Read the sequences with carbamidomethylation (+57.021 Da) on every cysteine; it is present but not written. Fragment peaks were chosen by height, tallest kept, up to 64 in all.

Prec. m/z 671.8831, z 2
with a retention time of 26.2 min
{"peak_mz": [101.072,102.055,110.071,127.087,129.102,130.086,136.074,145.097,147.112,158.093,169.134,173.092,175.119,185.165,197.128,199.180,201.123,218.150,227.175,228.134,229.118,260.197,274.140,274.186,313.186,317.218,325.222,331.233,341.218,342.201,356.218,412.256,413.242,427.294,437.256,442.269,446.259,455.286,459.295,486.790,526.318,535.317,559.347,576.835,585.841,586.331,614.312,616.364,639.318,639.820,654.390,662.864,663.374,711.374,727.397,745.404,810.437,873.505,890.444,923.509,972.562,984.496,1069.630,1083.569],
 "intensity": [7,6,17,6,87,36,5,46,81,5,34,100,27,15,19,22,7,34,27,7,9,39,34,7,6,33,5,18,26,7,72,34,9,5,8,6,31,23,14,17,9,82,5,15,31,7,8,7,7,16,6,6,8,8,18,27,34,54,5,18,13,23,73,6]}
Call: TATPVKEQEVIK, confident, 99%
Mods: none
Calculated mass: 1341.7504 Da
Mass error: +0.9 ppm
Matched intensity: 60%
Cleavages seen: 9 of 11
Source protein: FHA domain-containing protein (DPMN_065973, A0A9D3YWY0)
Precursor neutral mass: 1341.752 Da
Order not fixed by the main ion series: T1-A2, Q8-E9
Fragment ions: 101.072 (immonium Q) | 102.055 (immonium E) | 129.102 (y1-H2O) | 130.086 (y1-NH3) | 145.097 (a2) | 147.112 (y1) | 169.134 (internal PV-CO) | 173.092 (b2) | 197.128 (internal PV) | 201.123 (internal EV-CO) | 229.118 (internal EV) | 260.197 (y2) | 274.140 (b3) | 325.222 (internal PVK) | 342.201 (internal EVI) | 437.256 (y7²⁺) | 486.790 (y8²⁺) | 535.317 (y9²⁺) | 576.835 (y10-H2O²⁺) | 585.841 (y10²⁺) | 616.364 (y5) | 663.374 (precursor-NH3²⁺) | 727.397 (b7) | 745.404 (y6) | 873.505 (y7) | 984.496 (b9) | 1069.630 (y9) | 1083.569 (b10)

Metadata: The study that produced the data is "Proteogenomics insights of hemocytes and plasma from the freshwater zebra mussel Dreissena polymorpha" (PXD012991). Organism of origin: Dreissena polymorpha. Peptides were generated by digestion with trypsin. The spectra were recorded on Q Exactive.